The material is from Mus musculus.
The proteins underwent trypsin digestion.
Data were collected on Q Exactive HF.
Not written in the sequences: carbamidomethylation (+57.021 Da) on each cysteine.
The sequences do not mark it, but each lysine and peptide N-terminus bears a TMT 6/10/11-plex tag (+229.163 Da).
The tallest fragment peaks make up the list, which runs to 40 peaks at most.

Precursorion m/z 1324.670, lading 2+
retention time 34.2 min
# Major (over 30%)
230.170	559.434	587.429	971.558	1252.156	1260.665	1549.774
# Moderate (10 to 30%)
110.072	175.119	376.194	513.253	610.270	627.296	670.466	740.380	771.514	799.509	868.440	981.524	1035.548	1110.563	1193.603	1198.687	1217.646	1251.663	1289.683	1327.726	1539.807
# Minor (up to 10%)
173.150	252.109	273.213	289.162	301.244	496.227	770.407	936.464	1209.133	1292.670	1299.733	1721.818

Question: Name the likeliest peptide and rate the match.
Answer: KM[Oxidation]EGDLNEM[Oxidation]EIQLNHSNR
Certainty: very high

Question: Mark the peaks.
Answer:
110.07	H immonium
175.12	y1
230.17	cleaved tag
289.16	y2
376.19	y3
496.23	y4-NH3
513.25	y4
559.43	a1
587.43	b1
610.27	y5-NH3
627.30	y5
670.47	b2-CH4SO
740.38	y6
799.51	b3-CH4SO
868.44	y7
971.56	b5-CH4SO
981.52	y8
1035.55	b5
1110.56	y9
1193.60	y10-CH4SO
1198.69	b7-CH4SO
1292.67	precursor-CH4SO²⁺
1327.73	b8-CH4SO
1549.77	y13-CH4SO
1721.82	y15-CH4SO